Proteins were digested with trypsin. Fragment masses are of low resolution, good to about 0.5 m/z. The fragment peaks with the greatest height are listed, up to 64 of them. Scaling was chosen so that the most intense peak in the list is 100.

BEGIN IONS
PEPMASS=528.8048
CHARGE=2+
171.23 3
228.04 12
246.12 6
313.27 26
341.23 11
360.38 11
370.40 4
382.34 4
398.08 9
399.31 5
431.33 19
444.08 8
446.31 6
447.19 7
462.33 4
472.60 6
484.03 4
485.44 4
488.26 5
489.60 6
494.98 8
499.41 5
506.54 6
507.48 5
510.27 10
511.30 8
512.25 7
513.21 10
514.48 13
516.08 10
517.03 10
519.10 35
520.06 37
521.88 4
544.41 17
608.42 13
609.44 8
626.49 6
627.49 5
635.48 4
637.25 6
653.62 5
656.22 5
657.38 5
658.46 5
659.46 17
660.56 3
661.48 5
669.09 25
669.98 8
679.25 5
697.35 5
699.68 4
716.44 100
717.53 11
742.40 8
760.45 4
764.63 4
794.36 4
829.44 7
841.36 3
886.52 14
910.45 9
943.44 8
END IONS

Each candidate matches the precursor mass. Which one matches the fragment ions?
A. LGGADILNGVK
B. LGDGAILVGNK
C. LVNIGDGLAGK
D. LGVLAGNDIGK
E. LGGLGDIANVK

E, i.e. LGGLGDIANVK. Matched b and y ions by option: 9 for A, 6 for B, 4 for C, 7 for D and 19 for E.

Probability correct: 99%
Peak annotations: y7+ at 716.44, precursor-H2O++ at 520.06, a4+ at 313.27, y4+ at 431.33, y6+ at 659.46, y5+ at 544.41, y9+ at 886.52, b7-H2O+ at 608.42, b3+ at 228.04, y3+ at 360.38, b4+ at 341.23, y7+ iso1 at 717.53, b6+ at 513.21, b5+ at 398.08, b10+ at 910.45, y10+ at 943.44, y8+ at 829.44, b7+ at 626.49, y2+ at 246.12, b8+ at 697.35, b9-NH3+ at 794.36, b2+ at 171.23, y6+ iso1 at 660.56